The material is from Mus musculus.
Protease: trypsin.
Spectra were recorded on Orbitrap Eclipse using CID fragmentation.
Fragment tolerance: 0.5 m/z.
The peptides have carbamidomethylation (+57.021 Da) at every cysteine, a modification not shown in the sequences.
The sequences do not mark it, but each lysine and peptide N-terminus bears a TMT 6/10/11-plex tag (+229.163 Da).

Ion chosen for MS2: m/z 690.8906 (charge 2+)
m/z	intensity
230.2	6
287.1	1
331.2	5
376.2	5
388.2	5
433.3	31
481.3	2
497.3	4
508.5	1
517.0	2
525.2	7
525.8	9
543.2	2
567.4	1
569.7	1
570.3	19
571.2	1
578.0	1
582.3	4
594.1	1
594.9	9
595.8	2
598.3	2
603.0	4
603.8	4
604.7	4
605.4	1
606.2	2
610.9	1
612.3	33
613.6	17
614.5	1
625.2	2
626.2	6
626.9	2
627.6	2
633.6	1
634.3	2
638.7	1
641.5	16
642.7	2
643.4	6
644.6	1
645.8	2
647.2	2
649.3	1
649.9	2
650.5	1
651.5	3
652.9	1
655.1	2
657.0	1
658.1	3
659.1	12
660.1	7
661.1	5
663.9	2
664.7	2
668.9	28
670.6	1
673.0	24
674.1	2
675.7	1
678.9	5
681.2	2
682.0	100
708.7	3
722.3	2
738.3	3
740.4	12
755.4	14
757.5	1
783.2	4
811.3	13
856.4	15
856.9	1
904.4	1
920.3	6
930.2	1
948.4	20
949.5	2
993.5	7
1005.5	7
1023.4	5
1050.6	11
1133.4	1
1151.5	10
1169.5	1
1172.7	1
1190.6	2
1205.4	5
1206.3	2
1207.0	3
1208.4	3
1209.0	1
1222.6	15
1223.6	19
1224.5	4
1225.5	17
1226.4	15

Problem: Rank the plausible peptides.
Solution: TGHTNAHGK [0.99]

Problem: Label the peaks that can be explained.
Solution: 331.2 is b1, 376.2 is y1, 388.2 is b2, 433.3 is y2, 525.2 is b3, 525.8 is y8++, 570.3 is y3, 571.2 is y3 isotope, 626.2 is b4, 641.5 is y4, 682.0 is prec-H2O++, 722.3 is b5-H2O, 738.3 is y5-NH3, 740.4 is b5, 755.4 is y5, 811.3 is b6, 856.4 is y6, 948.4 is b7, 949.5 is b7 isotope, 993.5 is y7, 1005.5 is b8, 1050.6 is y8

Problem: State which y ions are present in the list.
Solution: y1, y2, y3, y4, y5, y6, y7 and y8.

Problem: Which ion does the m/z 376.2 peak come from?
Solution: m/z 376.2 is y1: the last residue (K), charge 1+.

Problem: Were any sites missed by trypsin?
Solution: None present.

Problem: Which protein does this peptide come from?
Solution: Carboxypeptidase D (Cpd, O89001), residues 1050 to 1058.